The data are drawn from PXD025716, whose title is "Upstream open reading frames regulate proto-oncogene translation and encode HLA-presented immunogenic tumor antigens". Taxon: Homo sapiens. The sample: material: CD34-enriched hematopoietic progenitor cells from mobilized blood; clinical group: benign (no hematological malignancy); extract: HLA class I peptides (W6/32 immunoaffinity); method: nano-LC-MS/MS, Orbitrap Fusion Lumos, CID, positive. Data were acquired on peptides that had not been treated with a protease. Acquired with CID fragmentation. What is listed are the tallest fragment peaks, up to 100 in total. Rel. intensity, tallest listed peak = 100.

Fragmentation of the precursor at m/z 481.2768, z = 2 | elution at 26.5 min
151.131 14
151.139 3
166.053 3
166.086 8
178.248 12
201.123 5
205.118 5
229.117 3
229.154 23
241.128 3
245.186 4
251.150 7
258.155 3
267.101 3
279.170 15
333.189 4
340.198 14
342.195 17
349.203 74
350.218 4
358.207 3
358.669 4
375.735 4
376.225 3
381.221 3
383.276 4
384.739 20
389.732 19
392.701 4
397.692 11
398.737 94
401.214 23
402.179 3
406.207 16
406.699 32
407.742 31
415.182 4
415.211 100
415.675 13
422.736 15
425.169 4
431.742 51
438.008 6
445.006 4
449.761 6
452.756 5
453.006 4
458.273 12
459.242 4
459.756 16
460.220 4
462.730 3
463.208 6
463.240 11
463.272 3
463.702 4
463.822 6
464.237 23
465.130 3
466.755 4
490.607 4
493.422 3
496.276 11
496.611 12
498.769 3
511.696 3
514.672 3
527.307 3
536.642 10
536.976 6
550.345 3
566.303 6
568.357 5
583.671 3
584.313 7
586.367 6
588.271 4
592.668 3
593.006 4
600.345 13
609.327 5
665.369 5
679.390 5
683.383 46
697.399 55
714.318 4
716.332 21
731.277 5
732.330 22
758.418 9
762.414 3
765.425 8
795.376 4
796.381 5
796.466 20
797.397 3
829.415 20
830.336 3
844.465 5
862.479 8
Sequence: VPRKSDLF (0.99)
Monoisotopic mass: 960.5393 Da
Error: -0.2 ppm
Share of listed intensity explained: 33%
Bond coverage: 6 of 7
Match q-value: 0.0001
Peak identities:
- 398.74: b7^2+
- 697.40: internal PRKSDL
- 431.74: y7^2+
- 683.38: b6
- 796.47: b7
- 389.73: b7-H2O^2+
- 342.20: b6^2+
- 422.74: y7-H2O^2+
- 279.17: y2
- 166.09: y1
- 765.43: y6
- 862.48: y7
- 584.31: internal PRKSD
- 609.33: y5
- 665.37: b6-H2O
- 568.36: b5
- 844.47: y7-H2O
- 333.19: b6-H2O^2+
- 550.35: b5-H2O